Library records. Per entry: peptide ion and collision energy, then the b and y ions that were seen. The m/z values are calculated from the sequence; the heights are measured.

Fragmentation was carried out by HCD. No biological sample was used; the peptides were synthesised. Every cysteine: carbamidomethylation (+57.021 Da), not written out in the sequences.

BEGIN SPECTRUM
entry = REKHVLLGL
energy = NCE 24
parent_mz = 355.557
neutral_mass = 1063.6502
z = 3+
|M/Z|Height %|annotation|
|:---|:---|:---|
|132.102|34|y1|
|189.123|26|y2|
|276.156|1|b4 2+|
|286.151|2|b2|
|302.207|1|y3|
|325.690|7|b5 2+|
|382.232|27|b6 2+|
|438.774|32|b7 2+|
|467.285|100|b8 2+|
|551.305|2|b4|
|763.457|1|b6|
END SPECTRUM

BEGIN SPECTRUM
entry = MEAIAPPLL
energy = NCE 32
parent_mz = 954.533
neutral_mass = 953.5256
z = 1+
|M/Z|Height %|annotation|
|:---|:---|:---|
|245.186|2|y2|
|261.090|3|b2|
|332.127|9|b3|
|342.239|12|y3|
|439.292|100|y4|
|445.212|2|b4|
|510.329|4|y5|
END SPECTRUM

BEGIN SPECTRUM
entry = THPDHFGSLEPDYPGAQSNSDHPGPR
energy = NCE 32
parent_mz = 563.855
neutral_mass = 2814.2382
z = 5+
|M/Z|Height %|annotation|
|:---|:---|:---|
|175.119|3|y1|
|213.627|6|y4 2+|
|239.114|74|b2|
|272.172|5|y2|
|282.156|6|y5 2+|
|329.193|8|y3|
|383.186|2|y7 2+|
|396.675|3|b7 2+|
|426.246|73|y4|
|440.191|13|b8 2+|
|440.541|100|y13 3+|
|483.723|16|y9 2+|
|494.896|3|y14 3+|
|496.733|9|b9 2+|
|547.752|13|y10 2+|
|561.254|54|b10 2+|
|563.305|33|y5|
|583.271|14|y11 2+|
|588.253|5|b5|
|609.781|2|b11 2+|
|611.782|46|y12 2+|
|617.276|1|b17 3+|
|660.308|66|y13 2+|
|667.294|29|b12 2+|
|678.332|4|y6|
|735.321|7|b6|
|741.840|2|y14 2+|
|748.826|6|b13 2+|
|765.364|7|y7|
|792.342|2|b7|
|861.381|2|b16 2+|
|879.407|8|y8|
|966.439|13|y9|
|992.458|4|b9|
|1094.497|3|y10|
|1121.501|14|b10|
|1222.556|2|y12|
|1333.581|3|b12|
END SPECTRUM

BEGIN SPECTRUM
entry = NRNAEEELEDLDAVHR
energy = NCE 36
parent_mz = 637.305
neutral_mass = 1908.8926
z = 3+
|M/Z|Height %|annotation|
|:---|:---|:---|
|175.119|29|y1|
|241.645|3|y4 2+|
|293.141|3|b5 2+|
|312.178|17|y2|
|355.701|2|y6 2+|
|357.662|3|b6 2+|
|385.194|3|b3|
|411.246|16|y3|
|422.183|6|b7 2+|
|456.231|10|b4|
|482.283|50|y4|
|585.274|33|b5|
|597.310|57|y5|
|710.394|29|y6|
|714.317|45|b6|
|825.421|50|y7|
|843.359|100|b7|
|954.464|39|y8|
|956.443|20|b8|
|1067.548|6|y9|
|1085.486|6|b9|
|1200.513|19|b10|
END SPECTRUM

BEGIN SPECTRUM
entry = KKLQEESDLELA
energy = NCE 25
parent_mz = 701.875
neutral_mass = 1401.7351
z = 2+
|M/Z|Height %|annotation|
|:---|:---|:---|
|203.139|35|y2|
|257.197|2|b2|
|332.182|3|y3|
|370.281|3|b3|
|445.266|2|y4|
|479.746|7|b8 2+|
|498.340|4|b4|
|536.288|16|b9 2+|
|600.809|100|b10 2+|
|627.382|5|b5|
|657.351|92|b11 2+|
|756.425|5|b6|
|843.457|3|b7|
|958.484|10|b8|
|1071.568|14|b9|
|1200.611|40|b10|
END SPECTRUM

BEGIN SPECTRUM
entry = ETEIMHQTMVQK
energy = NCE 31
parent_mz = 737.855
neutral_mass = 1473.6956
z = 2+
|M/Z|Height %|annotation|
|:---|:---|:---|
|147.113|41|y1|
|231.098|21|b2|
|275.171|40|y2|
|360.140|57|b3|
|374.240|25|y3|
|436.226|24|y7 2+|
|473.224|20|b4|
|485.719|4|b8 2+|
|501.747|19|y8 2+|
|505.280|17|y4|
|558.289|21|y9 2+|
|604.265|3|b5|
|606.328|35|y5|
|622.810|17|y10 2+|
|673.334|24|y11 2+|
|734.387|42|y6|
|741.324|20|b6|
|869.382|24|b7|
|871.445|100|y7|
|970.430|41|b8|
|1002.486|83|y8|
|1101.470|42|b9|
|1115.570|26|y9|
|1200.539|44|b10|
|1244.613|14|y10|
|1328.597|14|b11|
END SPECTRUM

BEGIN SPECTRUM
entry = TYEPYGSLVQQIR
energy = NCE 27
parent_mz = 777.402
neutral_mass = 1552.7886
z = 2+
|M/Z|Height %|annotation|
|:---|:---|:---|
|175.119|6|y1|
|265.118|40|b2|
|288.203|4|y2|
|394.161|16|b3|
|416.262|7|y3|
|491.214|2|b4|
|532.298|4|y9 2+|
|544.320|18|y4|
|580.825|100|y10 2+|
|643.389|16|y5|
|645.346|8|y11 2+|
|654.277|1|b5|
|711.298|1|b6|
|756.473|11|y6|
|843.505|9|y7|
|900.526|27|y8|
|1063.589|10|y9|
|1160.642|68|y10|
|1289.685|10|y11|
END SPECTRUM

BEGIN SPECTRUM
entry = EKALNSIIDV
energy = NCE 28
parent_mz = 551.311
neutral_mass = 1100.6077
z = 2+
|M/Z|Height %|annotation|
|:---|:---|:---|
|118.086|77|y1|
|233.113|100|y2|
|258.145|4|b2|
|346.197|13|y3|
|378.716|5|b7 2+|
|442.266|9|b4|
|556.309|7|b5|
|643.341|29|b6|
|756.425|42|b7|
|869.509|29|b8|
END SPECTRUM

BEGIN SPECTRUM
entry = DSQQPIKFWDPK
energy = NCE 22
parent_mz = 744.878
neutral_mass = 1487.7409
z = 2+
|M/Z|Height %|annotation|
|:---|:---|:---|
|244.166|100|y2|
|687.364|11|y11 2+|
|1030.572|11|y8|
|1245.590|63|b10|
END SPECTRUM

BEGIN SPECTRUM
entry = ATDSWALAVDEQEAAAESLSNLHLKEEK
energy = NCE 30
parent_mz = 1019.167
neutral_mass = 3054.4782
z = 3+
|M/Z|Height %|annotation|
|:---|:---|:---|
|147.113|6|y1|
|173.092|18|b2|
|276.155|7|y2|
|288.119|7|b3|
|375.151|32|b4|
|405.198|24|y3|
|533.293|25|y4|
|561.230|7|b5|
|632.267|24|b6|
|646.377|35|y5|
|745.352|18|b7|
|749.399|6|y13 2+|
|783.436|40|y6|
|784.918|7|y14 2+|
|816.389|19|b8|
|820.436|10|y15 2+|
|884.957|7|y16 2+|
|896.520|7|y7|
|948.987|19|y17 2+|
|1010.563|21|y8|
|1013.508|34|y18 2+|
|1071.021|63|y19 2+|
|1097.595|37|y9|
|1120.556|66|y20 2+|
|1156.074|100|y21 2+|
|1212.616|85|y22 2+|
|1248.135|91|y23 2+|
|1297.711|41|y11|
|1426.754|31|y12|
|1497.791|38|y13|
|1568.828|28|y14|
|1639.865|9|y15|
END SPECTRUM

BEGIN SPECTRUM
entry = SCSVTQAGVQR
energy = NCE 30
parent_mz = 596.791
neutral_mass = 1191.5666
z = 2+
|M/Z|Height %|annotation|
|:---|:---|:---|
|175.119|8|y1|
|248.070|42|b2|
|303.178|9|y2|
|335.102|18|b3|
|380.209|3|y7 2+|
|402.246|3|y3|
|434.170|3|b4|
|459.267|30|y4|
|530.305|34|y5|
|535.218|3|b5|
|553.275|3|y10 2+|
|658.363|29|y6|
|734.314|2|b7|
|759.411|100|y7|
|858.479|28|y8|
|945.511|86|y9|
END SPECTRUM

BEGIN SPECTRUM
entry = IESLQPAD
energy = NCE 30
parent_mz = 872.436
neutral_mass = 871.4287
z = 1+
|M/Z|Height %|annotation|
|:---|:---|:---|
|205.082|19|y2|
|243.134|41|b2|
|302.135|100|y3|
|330.166|68|b3|
|430.193|10|y4|
|443.250|14|b4|
|571.309|17|b5|
END SPECTRUM